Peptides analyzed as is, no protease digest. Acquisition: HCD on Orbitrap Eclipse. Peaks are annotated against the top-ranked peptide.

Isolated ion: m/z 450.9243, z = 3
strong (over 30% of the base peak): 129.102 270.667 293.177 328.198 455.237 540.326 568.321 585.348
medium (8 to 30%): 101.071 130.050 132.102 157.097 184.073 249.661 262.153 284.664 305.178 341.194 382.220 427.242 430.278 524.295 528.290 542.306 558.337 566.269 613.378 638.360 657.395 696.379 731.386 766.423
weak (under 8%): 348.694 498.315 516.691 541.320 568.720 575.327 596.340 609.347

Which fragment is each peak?
101.071: immonium Q
132.102: y1
157.097: a2
284.664: b5++
328.198: y6++
341.194: b3
348.694: b6++
382.220: internal PQR
427.242: a4
430.278: y4
455.237: b4
524.295: internal PQRAA
540.326: a5
558.337: y5
568.321: b5
575.327: y10-NH3++
609.347: internal PRNLQ
638.360: y6-NH3
696.379: b6
766.423: y7-NH3

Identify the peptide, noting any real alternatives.
1. SPRNLQPQRAAL - almost certain, 99%

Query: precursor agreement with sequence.
Theoretical m/z = 450.9249, thus error = -1.3 ppm.

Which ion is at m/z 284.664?
m/z 284.664 is identified as b5++, representing the first 5 residues (SPRNL), charge 2+.

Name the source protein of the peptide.
WD repeat- and FYVE domain-containing protein 4 (WDFY4, Q6ZS81), residues 1007 to 1018.